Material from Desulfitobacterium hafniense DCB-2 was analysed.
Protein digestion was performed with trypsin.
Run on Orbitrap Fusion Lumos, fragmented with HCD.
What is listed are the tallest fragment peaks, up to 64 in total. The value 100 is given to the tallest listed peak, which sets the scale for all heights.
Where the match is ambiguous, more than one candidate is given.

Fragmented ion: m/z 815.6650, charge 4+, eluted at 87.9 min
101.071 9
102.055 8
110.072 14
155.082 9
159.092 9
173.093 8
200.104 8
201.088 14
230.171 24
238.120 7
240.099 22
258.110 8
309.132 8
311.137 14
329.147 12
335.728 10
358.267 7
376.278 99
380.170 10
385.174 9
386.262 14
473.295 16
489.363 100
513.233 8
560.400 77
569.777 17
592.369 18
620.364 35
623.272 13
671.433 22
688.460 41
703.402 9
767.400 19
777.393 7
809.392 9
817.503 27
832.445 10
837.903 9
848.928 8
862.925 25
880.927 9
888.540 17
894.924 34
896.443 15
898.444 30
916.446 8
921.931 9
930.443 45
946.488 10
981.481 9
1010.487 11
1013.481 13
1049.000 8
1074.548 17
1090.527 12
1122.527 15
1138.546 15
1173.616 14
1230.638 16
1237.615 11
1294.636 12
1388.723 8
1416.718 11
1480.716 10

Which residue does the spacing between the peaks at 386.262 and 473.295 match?
The two peaks differ by 87.033; this matches serine (S), residue mass 87.032.

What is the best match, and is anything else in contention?
[TMT6plex]-GVSFM[Oxidation]ENQVGWHGNAPSAEQAEQALK[TMT6plex]
Posterior probability: 99%

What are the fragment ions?
immonium Q = 101.071, immonium E = 102.055, immonium H = 110.072, immonium W = 159.092, internal AE-CO = 173.093, internal QA = 200.104, internal AE = 201.088, tag ion = 230.171, internal EQ-H2O = 240.099, internal EQ = 258.110, internal HGN = 309.132, internal AEQ-H2O = 311.137, internal AEQ = 329.147, a_2 = 358.267, y_1 = 376.278, internal HGNA = 380.170, internal PSAE = 385.174, b_2 = 386.262, b_3 = 473.295, y_2 = 489.363, internal PSAEQ = 513.233, y_3 = 560.400, a_4 = 592.369, b_4 = 620.364, y_4-NH3 = 671.433, y_4 = 688.460, b_5-CH4SO = 703.402, b_5 = 767.400, b_12(2+) = 809.392, y_5 = 817.503, b_6-CH4SO = 832.445, b_13(2+) = 837.903, y_6 = 888.540, b_14(2+) = 894.924, b_6 = 896.443, b_15-NH3(2+) = 921.931, b_15(2+) = 930.443, b_7-CH4SO = 946.488, b_7 = 1010.487, b_17-H2O(2+) = 1013.481, b_18-H2O(2+) = 1049.000, b_8-CH4SO = 1074.548, b_19(2+) = 1122.527, b_8 = 1138.546, b_9-CH4SO = 1173.616, b_10-CH4SO = 1230.638, b_9 = 1237.615, b_10 = 1294.636, b_11-CH4SO = 1416.718, b_11 = 1480.716

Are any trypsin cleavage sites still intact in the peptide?
None were missed.

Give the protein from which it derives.
Transketolase domain protein (Dhaf_4745, B8FYY8), residues 242 to 267.

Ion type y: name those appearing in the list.
y1, y2, y3, y4, y5 and y6.

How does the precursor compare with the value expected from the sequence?
Theory gives m/z 815.6606; the error is then +5.4 ppm.